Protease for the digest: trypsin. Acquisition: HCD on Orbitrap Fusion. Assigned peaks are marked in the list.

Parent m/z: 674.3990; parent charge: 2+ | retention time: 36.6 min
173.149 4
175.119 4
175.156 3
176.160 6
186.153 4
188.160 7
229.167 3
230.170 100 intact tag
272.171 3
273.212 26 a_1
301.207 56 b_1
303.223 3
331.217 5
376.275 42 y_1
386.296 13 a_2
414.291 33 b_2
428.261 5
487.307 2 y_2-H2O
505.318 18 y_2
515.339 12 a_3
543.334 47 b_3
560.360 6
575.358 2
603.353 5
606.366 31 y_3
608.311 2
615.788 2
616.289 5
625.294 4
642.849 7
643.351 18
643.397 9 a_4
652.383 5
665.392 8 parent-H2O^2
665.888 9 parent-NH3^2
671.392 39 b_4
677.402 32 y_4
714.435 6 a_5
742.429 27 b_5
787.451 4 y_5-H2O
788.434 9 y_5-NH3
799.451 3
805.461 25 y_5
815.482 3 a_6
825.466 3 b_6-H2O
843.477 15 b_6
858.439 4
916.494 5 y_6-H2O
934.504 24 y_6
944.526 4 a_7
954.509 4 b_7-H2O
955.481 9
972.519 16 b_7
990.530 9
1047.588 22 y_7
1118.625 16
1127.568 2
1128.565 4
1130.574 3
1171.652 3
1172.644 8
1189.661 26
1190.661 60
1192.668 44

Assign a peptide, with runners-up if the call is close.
{"(+229.16)-ALEQATEK(+229.16)": "very strong, 99%"}

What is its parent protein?
Interferon-related developmental regulator 1 (Ifrd1, Q9VQI5), residues 58 to 65.

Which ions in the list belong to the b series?
b1, b2, b3, b4, b5, b6 and b7.